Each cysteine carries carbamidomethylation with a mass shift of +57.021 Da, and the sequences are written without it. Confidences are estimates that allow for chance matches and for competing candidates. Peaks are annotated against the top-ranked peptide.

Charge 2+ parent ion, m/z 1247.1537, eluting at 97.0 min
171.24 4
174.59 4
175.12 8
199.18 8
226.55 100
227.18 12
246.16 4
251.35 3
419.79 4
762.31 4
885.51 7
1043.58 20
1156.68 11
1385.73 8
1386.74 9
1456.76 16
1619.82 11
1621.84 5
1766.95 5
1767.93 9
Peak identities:
- y1, 175.12
- a2, 199.18
- b2, 227.18
- y2, 246.16
- y8, 885.51
- y10, 1043.58
- y11, 1156.68
- y13, 1385.73
- y13 M+1, 1386.74
- y14, 1456.76
- y15, 1619.82
Best candidate: ILLNSGEFYANDLGTGNLELLAR
Confidence: 0.90
Elemental formula: C111H177N29O36
Precursor mass error: +0.7 ppm
Explained intensity: 45%
Backbone bonds with an ion: 9 of 22
Neutral mass: 2492.293 Da
Order not shown by the fragments: L3-F8, N11-D12, G14-T15, G16-L21

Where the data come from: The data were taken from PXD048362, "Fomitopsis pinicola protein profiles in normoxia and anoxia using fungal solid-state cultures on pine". Taxonomy: Fomitopsis pinicola. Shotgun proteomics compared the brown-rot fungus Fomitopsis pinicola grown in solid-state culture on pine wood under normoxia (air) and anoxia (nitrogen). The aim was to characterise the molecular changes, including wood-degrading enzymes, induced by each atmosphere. Digestion was done with trypsin. Instrument for these spectra: Orbitrap Exploris 480.